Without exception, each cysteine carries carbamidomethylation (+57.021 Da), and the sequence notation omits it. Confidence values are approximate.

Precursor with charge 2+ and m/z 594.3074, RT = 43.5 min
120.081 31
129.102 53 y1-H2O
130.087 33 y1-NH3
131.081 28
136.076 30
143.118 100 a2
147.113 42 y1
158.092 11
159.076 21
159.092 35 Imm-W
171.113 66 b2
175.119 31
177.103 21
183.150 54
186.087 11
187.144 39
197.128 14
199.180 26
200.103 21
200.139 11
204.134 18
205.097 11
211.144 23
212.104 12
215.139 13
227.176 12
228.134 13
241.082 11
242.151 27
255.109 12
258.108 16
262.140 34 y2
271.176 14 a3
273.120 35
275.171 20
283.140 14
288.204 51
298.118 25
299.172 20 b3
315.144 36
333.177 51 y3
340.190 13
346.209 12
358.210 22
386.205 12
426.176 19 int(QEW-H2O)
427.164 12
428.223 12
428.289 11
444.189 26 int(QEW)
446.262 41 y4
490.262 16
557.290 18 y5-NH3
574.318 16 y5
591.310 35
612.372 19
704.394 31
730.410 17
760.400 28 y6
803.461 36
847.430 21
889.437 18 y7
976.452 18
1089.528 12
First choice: VAQEWQIADK
Posterior probability: 99%
Error: +1.7 ppm; Intensity explained: 38%; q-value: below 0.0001; Protein: Anaerobic ribonucleoside-triphosphate reductase (nrdD, B4F2L8); Species: Proteus mirabilis; Order not shown by the fragments: V1-A2
Probable second peptide in the scan: SAGGIVLTGSAAGK (2+, m/z 594.83): b2 159.08, y2 204.13, b4 273.12, y3 275.17, y4 346.21, b5 386.21, y6 490.26, y7 591.31, y8 704.39, y9 803.46

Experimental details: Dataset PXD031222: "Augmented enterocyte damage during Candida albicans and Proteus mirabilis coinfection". Species listed for the study: Candida albicans and Proteus mirabilis HI4320. Sample details: strain: HI4320; medium: KBM cell culture medium; treatment: none (unconditioned medium); time: 5 h. Digestion of the proteins employed trypsin. Analysis was carried out on Q Exactive HF.